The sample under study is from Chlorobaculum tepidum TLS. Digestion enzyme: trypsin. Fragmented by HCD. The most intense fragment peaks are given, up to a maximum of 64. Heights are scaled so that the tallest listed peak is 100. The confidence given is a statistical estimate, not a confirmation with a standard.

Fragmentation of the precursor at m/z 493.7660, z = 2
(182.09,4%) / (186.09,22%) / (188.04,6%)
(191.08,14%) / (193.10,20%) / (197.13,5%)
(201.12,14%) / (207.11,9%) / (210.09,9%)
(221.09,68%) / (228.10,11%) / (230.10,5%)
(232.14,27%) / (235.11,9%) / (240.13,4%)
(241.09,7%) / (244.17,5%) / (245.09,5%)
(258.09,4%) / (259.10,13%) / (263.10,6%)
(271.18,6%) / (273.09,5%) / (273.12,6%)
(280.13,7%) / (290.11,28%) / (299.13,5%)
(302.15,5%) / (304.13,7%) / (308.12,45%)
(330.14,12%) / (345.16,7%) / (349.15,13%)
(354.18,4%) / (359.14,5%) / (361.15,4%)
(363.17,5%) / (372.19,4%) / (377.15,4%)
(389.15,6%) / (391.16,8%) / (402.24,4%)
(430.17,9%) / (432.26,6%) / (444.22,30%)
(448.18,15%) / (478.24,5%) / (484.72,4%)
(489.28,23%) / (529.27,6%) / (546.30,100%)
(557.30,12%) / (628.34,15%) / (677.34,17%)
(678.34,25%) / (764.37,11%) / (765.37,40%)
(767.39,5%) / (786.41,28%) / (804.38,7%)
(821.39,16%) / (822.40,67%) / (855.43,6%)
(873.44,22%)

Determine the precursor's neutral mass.
The m/z less the proton mass (1.00728), all multiplied by 2, is 985.517 Da.

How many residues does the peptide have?
Residues: 10.

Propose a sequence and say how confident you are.
  LSGTALPDGR (confident)

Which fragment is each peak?
y2 232.14, y4 444.22, y5 557.30, y6 628.34, y8 786.41, y9 873.44, b2 201.12, y3-17 330.14, y9-18 855.43, b3-18 240.13

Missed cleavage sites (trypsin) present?
No missed sites.

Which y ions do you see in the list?
y2, y4, y5, y6, y8 and y9.

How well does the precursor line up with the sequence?
With a calculated m/z of 493.7669, the error comes to -1.8 ppm.